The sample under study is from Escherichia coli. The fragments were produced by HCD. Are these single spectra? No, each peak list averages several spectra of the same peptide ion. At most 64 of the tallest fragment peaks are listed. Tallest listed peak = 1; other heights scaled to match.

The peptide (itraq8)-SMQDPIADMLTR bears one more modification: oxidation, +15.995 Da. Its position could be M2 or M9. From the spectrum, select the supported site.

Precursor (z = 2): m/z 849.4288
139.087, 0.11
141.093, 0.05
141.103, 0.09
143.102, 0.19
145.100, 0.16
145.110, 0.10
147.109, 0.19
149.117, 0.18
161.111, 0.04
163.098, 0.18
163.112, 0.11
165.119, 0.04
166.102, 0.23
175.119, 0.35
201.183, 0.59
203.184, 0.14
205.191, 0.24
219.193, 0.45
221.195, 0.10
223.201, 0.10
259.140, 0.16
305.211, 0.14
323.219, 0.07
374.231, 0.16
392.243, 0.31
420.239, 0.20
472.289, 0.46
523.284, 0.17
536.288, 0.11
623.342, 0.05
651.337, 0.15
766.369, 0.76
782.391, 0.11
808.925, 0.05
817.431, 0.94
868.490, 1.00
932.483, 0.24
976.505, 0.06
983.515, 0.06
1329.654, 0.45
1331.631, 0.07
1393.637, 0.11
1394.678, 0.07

Localization to M9 is in line with b2 at 523.284, b4 at 766.369 and y8 at 932.483; localization to M2 is not. With the modification at M9, the peptide reads (itraq8)-SMQDPIADM(ox)LTR.

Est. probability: 0.99
Ions assigned:
175.12 → y1
259.14 → y2-NH3
305.21 → cleaved tag
392.24 → b1
472.29 → y4-CH4SO
523.28 → b2
536.29 → y4
623.34 → a3
651.34 → b3
766.37 → b4
817.43 → p-CH4SO^2+
868.49 → y8-CH4SO
932.48 → y8
976.51 → b6
983.52 → y9-CH4SO